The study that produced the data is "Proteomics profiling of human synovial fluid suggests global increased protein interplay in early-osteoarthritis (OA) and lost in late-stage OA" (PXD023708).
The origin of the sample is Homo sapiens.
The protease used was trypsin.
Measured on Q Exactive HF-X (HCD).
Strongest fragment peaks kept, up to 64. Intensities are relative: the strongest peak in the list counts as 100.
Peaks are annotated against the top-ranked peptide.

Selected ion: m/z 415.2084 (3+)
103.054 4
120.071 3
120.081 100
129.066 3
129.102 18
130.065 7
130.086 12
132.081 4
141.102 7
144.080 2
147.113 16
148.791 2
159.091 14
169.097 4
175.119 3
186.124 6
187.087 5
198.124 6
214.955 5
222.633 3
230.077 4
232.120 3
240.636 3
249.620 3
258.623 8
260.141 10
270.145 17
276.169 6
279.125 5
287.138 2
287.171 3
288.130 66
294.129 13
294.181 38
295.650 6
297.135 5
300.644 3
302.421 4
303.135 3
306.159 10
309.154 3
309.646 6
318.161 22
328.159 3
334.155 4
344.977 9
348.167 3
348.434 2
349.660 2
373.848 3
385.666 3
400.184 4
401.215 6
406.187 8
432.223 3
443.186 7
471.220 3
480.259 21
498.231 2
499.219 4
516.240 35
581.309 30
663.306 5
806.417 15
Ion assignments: 120.08 = imm F, 129.10 = y1-18, 130.09 = y1-17, 147.11 = y1, 159.09 = imm W, 230.08 = ND internal, 232.12 = y3-17(2+), 240.64 = y3(2+), 249.62 = b4-18(2+), 258.62 = b4(2+), 270.15 = b2-17, 276.17 = y2-18, 287.17 = b2, 294.18 = y2, 306.16 = WF-28 internal, 334.16 = WF internal, 401.22 = b3, 480.26 = y3, 498.23 = b4-18, 499.22 = b4-17, 516.24 = b4, 581.31 = y4, 663.31 = b5
Candidates, best first:
#1 TK[Carbamidomethyl]NDFTWFK (low, 55%)
#2 [Carbamidomethyl]-TKNDFTWFK (very low, 20%)
Same sequence; the site is what is uncertain.
Precursor neutral mass: 1242.603 Da